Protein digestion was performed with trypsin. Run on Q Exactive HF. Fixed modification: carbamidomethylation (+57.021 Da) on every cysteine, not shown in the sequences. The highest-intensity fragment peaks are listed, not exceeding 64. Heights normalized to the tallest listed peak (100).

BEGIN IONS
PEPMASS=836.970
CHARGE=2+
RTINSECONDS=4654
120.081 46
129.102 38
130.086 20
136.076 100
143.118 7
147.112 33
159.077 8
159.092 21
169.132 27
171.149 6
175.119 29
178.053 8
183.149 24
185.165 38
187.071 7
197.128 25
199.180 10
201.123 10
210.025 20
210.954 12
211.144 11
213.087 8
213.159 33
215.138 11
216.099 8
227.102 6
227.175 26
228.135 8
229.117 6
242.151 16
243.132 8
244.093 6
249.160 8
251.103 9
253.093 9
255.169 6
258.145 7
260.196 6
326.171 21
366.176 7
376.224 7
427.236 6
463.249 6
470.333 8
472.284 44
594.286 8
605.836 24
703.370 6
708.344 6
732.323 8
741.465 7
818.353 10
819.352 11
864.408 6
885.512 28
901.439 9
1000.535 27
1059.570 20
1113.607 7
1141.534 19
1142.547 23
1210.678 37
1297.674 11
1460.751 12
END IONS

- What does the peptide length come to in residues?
  Residues: 16.

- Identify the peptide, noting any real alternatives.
  * LVYSPLN[Deamidated]GSGLVPVTR 0.99

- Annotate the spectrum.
  175.119 [y1 +R], 472.284 [y4 +PVT], 741.465 [y7 +GLV], 885.512 [y9 +GS], 1000.535 [y10 +N[Deamidated]], 1113.607 [y11 +L], 1210.678 [y12 +P], 605.836 [y12^2], 1460.751 [y14 +YS], 213.159 [b2 +LV], 376.224 [b3 +Y], 463.249 [b4 +S], 185.165 [a2], 258.145 [internal SGL], 326.171 [internal PLN[Deamidated]], 136.076 [Imm-Y]

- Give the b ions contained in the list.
  b2, b3 and b4.

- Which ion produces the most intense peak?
  The peak at m/z 136.076 belongs to Imm-Y, i.e. the immonium ion of tyrosine.